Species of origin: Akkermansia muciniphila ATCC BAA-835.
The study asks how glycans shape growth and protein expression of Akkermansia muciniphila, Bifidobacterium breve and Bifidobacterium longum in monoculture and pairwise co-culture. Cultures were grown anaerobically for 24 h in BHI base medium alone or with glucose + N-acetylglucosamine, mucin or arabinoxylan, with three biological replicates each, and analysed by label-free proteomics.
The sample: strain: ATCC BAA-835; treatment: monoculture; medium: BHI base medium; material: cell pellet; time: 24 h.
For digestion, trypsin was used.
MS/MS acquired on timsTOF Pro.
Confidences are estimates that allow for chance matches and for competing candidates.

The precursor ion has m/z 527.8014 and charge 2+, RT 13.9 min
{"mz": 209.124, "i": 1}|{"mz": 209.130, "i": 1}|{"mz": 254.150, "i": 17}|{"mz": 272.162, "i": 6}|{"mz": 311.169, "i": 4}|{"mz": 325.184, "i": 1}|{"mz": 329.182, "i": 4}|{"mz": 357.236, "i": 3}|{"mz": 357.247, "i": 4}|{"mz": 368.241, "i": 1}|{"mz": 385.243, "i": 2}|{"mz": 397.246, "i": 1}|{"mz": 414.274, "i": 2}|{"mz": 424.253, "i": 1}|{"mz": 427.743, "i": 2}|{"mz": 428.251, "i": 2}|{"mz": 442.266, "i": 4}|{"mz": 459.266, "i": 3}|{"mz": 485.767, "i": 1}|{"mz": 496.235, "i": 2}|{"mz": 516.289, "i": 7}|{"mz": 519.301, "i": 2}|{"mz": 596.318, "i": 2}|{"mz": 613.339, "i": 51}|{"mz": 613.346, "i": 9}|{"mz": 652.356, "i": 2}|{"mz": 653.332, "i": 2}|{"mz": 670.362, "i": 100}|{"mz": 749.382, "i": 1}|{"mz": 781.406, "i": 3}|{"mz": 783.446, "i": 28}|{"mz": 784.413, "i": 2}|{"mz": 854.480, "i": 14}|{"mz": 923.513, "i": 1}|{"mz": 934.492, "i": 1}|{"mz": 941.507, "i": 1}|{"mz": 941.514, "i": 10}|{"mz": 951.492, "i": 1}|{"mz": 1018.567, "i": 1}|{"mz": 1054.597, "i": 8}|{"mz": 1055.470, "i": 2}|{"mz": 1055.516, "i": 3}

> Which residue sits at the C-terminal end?
R = arginine.

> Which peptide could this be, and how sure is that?
LSALGPGGLNR (very strong)

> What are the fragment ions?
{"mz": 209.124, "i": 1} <?>|{"mz": 209.130, "i": 1} <?>|{"mz": 254.150, "i": 17} <b3-H2O>|{"mz": 272.162, "i": 6} <b3>|{"mz": 311.169, "i": 4} <?>|{"mz": 325.184, "i": 1} <LGPG internal>|{"mz": 329.182, "i": 4} <SALG internal>|{"mz": 357.236, "i": 3} <?>|{"mz": 357.247, "i": 4} <a4>|{"mz": 368.241, "i": 1} <?>|{"mz": 385.243, "i": 2} <b4>|{"mz": 397.246, "i": 1} <?>|{"mz": 414.274, "i": 2} <?>|{"mz": 424.253, "i": 1} <b5-H2O>|{"mz": 427.743, "i": 2} <y9 2+>|{"mz": 428.251, "i": 2} <?>|{"mz": 442.266, "i": 4} <b5>|{"mz": 459.266, "i": 3} <y4>|{"mz": 485.767, "i": 1} <?>|{"mz": 496.235, "i": 2} <?>|{"mz": 516.289, "i": 7} <y5>|{"mz": 519.301, "i": 2} <?>|{"mz": 596.318, "i": 2} <y6-NH3>|{"mz": 613.339, "i": 51} <y6>|{"mz": 613.346, "i": 9} <?>|{"mz": 652.356, "i": 2} <?>|{"mz": 653.332, "i": 2} <y7-NH3>|{"mz": 670.362, "i": 100} <y7>|{"mz": 749.382, "i": 1} <?>|{"mz": 781.406, "i": 3} <?>|{"mz": 783.446, "i": 28} <y8>|{"mz": 784.413, "i": 2} <?>|{"mz": 854.480, "i": 14} <y9>|{"mz": 923.513, "i": 1} <y10-H2O>|{"mz": 934.492, "i": 1} <?>|{"mz": 941.507, "i": 1} <?>|{"mz": 941.514, "i": 10} <y10>|{"mz": 951.492, "i": 1} <?>|{"mz": 1018.567, "i": 1} <?>|{"mz": 1054.597, "i": 8} <parent>|{"mz": 1055.470, "i": 2} <?>|{"mz": 1055.516, "i": 3} <?>

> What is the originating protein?
DNA-directed RNA polymerase subunit beta (rpoB, B2UQY2), residues 464 to 474.